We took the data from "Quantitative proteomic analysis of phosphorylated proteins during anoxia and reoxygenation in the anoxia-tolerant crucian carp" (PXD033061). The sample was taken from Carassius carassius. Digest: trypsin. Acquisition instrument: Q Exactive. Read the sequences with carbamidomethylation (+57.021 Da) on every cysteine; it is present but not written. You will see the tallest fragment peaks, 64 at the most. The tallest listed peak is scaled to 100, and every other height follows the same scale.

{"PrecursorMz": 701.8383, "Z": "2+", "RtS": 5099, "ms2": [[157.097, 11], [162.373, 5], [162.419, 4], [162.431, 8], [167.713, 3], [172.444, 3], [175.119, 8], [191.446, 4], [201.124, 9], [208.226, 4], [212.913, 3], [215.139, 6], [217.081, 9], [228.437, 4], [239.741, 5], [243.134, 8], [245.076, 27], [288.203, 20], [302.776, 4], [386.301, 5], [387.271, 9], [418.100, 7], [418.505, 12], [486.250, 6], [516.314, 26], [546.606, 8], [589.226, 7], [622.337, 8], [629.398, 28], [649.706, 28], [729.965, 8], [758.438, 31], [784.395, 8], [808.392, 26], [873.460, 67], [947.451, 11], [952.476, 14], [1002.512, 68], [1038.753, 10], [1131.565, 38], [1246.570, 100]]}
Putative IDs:
  GVDEEDELEVLR, 99%
Molecular formula: C58H95N15O25
Precursor mass error: -0.2 ppm
Explained intensity: 62%
Measured neutral mass: 1401.662 Da
Stretches of unproven order: G1-V2, D3-E4
Fragment ions: 157.097 is b2, 175.119 is y1, 215.139 is EL-28 internal, 217.081 is DE-28 internal, 243.134 is EL internal, 245.076 is DE internal, 288.203 is y2, 387.271 is y3, 516.314 is y4, 629.398 is y5, 758.438 is y6, 873.460 is y7, 1002.512 is y8, 1246.570 is y10